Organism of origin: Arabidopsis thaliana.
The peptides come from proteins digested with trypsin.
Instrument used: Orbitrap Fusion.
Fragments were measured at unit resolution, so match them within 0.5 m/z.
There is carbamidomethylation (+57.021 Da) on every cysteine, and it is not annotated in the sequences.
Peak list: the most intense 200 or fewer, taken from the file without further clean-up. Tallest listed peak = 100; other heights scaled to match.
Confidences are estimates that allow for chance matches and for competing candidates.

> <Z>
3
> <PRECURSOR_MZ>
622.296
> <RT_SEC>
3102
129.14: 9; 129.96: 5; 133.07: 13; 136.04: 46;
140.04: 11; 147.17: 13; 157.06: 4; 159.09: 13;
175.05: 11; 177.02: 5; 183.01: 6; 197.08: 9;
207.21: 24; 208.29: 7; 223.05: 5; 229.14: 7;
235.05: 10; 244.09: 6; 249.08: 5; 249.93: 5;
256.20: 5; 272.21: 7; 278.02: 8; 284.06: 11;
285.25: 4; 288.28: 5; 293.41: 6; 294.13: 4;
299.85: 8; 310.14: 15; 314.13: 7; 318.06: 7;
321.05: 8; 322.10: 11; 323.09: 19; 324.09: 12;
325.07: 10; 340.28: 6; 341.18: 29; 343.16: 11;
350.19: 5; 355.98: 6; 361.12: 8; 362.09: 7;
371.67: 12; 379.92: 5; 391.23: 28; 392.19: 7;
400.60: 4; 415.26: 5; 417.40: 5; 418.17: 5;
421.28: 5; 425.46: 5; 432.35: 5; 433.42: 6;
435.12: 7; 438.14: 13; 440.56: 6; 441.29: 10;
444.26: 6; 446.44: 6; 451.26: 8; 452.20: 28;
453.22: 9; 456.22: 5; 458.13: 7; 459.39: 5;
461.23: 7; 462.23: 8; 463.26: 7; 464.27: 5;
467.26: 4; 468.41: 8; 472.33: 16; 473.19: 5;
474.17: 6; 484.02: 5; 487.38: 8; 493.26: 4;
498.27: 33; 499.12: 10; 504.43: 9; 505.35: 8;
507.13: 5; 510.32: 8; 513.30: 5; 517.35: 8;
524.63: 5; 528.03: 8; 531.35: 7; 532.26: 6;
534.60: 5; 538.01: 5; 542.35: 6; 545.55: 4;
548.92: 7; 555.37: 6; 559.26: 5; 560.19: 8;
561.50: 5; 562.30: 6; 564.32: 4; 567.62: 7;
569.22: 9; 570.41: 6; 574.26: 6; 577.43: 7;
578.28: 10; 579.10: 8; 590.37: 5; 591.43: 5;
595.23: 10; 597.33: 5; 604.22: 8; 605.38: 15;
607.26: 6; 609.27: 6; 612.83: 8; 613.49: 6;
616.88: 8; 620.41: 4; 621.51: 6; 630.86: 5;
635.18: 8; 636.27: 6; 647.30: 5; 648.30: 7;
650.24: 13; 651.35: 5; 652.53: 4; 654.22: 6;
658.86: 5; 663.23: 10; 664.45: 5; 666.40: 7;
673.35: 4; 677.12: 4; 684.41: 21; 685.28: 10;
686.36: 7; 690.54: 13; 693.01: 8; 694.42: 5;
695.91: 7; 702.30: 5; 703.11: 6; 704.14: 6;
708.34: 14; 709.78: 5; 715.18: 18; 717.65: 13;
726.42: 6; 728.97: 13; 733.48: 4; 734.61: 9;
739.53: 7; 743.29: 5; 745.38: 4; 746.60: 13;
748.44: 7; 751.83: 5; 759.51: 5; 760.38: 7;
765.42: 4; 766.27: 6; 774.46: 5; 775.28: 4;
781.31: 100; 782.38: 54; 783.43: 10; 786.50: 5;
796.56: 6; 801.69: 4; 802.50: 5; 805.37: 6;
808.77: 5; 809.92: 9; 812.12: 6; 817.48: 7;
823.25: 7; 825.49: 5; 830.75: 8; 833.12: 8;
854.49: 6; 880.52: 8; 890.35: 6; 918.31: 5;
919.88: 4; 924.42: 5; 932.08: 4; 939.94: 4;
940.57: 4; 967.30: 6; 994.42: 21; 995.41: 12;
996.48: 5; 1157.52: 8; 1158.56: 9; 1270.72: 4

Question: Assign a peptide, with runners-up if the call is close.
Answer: AYSSWLYNVPWGMYK
Certainty: 0.99

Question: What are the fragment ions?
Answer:
781.31  y6
782.38  y6+i
136.04  immonium Y
498.27  y4
391.23  y6^2 or b4-H2O
207.21  a2
994.42  y8
684.41  y5 or b11^2
310.14  y2
708.34  b6
728.97  y11^2
147.17  y1
159.09  immonium W
995.41  y8+i
322.10  b3
595.23  b5
441.29  y3
235.05  b2
499.12  y4+i
129.14  y1-H2O
1157.52  y9
880.52  y7
1270.72  y10
294.13  a3

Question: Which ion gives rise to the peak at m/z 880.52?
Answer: The identity of the m/z 880.52 peak is y7: the last 7 residues (VPWGMYK), charge 1+.

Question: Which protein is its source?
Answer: Beta-glucosidase 44 (BGLU44, Q9LV33), residues 387 to 401; the same sequence is also encoded elsewhere (other genes: 4).

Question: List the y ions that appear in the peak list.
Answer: y1, y2, y3, y4, y6, y7, y8, y9, y10 and y11.

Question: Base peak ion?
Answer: m/z 781.31 is labelled y6, which refers to the last 6 residues (PWGMYK), charge 1+.